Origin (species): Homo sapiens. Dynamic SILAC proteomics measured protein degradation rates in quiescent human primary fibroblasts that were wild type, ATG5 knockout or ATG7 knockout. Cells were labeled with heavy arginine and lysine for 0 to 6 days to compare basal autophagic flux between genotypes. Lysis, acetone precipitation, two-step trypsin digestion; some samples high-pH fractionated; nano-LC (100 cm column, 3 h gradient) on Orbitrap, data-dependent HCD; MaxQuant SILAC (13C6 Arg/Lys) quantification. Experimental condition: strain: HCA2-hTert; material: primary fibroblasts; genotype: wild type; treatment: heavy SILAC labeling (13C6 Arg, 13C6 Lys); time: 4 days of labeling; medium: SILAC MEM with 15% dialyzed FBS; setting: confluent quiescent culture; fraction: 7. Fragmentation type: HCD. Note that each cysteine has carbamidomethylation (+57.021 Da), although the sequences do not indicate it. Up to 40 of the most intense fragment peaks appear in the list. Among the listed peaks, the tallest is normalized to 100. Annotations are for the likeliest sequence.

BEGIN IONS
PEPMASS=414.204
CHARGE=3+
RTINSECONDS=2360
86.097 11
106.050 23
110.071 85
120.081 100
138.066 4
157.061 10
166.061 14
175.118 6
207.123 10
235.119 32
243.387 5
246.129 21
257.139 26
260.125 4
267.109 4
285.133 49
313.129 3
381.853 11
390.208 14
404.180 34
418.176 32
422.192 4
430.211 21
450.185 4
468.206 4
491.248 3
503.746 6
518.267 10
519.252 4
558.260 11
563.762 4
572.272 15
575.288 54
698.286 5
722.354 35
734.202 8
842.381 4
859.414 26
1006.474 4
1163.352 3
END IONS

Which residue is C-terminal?
That is arginine (R).

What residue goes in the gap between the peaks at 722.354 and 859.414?
Gap 137.060: histidine (H), residue mass 137.059.

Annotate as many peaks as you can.
120.081 -> imm F, 110.071 -> imm H, 575.288 -> y5, 285.133 -> internal HF, 722.354 -> y6, 235.119 -> b2, 257.139 -> internal HF-CO, 859.414 -> y7, 430.211 -> y7^2+, 572.272 -> y9^2+, 390.208 -> y3, 558.260 -> y5-NH3, 381.853 -> y9^3+, 518.267 -> y4, 207.123 -> a2, 175.118 -> y1, 503.746 -> y8^2+, 260.125 -> b4^2+, 563.762 -> y9-NH3^2+, 842.381 -> y7-NH3, 519.252 -> b4, 1006.474 -> y8, 422.192 -> internal HFH, 468.206 -> b8-NH3^2+, 491.248 -> a4

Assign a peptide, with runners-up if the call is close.
PHFHFGQTNR - 0.99